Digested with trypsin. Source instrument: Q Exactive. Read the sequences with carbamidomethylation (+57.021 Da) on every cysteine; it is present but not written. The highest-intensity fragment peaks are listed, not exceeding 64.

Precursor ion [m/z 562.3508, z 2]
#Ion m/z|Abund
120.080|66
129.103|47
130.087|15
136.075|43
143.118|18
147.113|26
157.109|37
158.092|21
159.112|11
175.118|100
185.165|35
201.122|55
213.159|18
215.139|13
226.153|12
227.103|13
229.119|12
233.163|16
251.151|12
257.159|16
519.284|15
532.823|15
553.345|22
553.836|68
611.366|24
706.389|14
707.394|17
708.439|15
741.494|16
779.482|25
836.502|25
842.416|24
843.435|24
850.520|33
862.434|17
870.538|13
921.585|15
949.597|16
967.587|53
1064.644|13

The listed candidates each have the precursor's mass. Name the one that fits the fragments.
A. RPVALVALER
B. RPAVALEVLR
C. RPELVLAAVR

C

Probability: 99%
Peak labels:
175.12 → y1
553.84 → precursor-NH3^2
967.59 → y9
157.11 → y1-H2O
850.52 → b8
779.48 → b7
553.35 → precursor-H2O^2
158.09 → y1-NH3
257.16 → y2-NH3
741.49 → y7
949.60 → b9
708.44 → b6
921.59 → a9
870.54 → y8